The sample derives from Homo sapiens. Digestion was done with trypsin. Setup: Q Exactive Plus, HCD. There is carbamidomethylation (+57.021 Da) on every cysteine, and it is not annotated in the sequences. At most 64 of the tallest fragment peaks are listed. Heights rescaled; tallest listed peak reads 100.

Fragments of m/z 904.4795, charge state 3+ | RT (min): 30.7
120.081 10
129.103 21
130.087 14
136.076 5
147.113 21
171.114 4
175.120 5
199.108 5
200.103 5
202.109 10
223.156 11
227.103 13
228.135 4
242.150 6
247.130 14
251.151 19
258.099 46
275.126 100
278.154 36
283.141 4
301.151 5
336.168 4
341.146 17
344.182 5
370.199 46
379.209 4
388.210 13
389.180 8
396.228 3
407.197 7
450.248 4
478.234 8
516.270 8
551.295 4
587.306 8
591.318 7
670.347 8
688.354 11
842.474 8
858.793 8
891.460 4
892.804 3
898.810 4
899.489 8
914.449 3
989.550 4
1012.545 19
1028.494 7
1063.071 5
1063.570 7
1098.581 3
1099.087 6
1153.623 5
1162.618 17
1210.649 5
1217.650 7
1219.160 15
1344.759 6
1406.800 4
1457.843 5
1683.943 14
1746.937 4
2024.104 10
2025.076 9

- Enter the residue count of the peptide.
  Peptide length = 24 residues.

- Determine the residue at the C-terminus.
  Lysine, K.

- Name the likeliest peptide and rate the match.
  {"HHLGAATPENPEIELLRLELAEMK": 0.99}

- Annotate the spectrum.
  b2: 275.126
b3-H2O: 370.199
y2: 278.154
y1-H2O: 129.103
y1: 147.113
int HL: 251.151
y17^2+: 1012.545
int PEN: 341.146
y21^2+: 1162.618
y22^2+: 1219.160
a2: 247.130
y1-NH3: 130.087
y14: 1683.943
b3: 388.210
int PE: 227.103
int HL-CO: 223.156
b7: 688.354
b7-H2O: 670.347
y4: 478.234
y15^2+: 899.489
b5: 516.270
y14^2+: 842.474
y23^3+: 858.793
b6: 587.306
b22^2+: 1217.650
y18^2+ iso1: 1063.570
y5: 591.318
y3: 407.197
b10: 1028.494
y11: 1344.759
int LGA: 242.150
y19^2+ iso1: 1099.087
int GAA: 200.103
int GAAT: 301.151
int TP: 199.108
y12: 1457.843
y22-NH3^2+: 1210.649
y18^2+: 1063.071
int HLGA: 379.209
precursor-NH3^3+: 898.810
y8: 989.550
int LG: 171.114
b9: 914.449
y19^2+: 1098.581